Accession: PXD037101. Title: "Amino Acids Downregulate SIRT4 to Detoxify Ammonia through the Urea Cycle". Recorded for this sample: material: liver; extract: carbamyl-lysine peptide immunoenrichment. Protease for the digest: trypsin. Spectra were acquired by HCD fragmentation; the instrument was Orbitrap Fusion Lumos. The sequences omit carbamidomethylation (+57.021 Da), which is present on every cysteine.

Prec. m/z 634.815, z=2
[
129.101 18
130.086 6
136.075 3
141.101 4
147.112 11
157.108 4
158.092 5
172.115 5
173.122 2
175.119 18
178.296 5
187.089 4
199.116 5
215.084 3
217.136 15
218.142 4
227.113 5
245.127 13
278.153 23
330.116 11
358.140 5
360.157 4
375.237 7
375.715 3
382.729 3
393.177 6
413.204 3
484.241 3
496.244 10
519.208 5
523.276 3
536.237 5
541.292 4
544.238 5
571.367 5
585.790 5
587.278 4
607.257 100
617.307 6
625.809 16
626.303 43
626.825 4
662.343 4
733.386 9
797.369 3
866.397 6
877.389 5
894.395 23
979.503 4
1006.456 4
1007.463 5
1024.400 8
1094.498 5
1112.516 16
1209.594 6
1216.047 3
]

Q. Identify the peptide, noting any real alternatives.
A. RSYEAGTEISR (99%)

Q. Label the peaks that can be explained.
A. 136.075: imm(Y); 157.108: y1-H2O; 158.092: y1-NH3; 175.119: y1; 227.113: b2-NH3; 245.127: y2-NH3; 375.237: y3; 519.208: b4-NH3; 536.237: b4; 625.809: precursor-H2O^2; 626.303: precursor-NH3^2; 662.343: y6; 733.386: y7; 866.397: a8; 894.395: b8; 1007.463: b9; 1094.498: b10; 1112.516: y10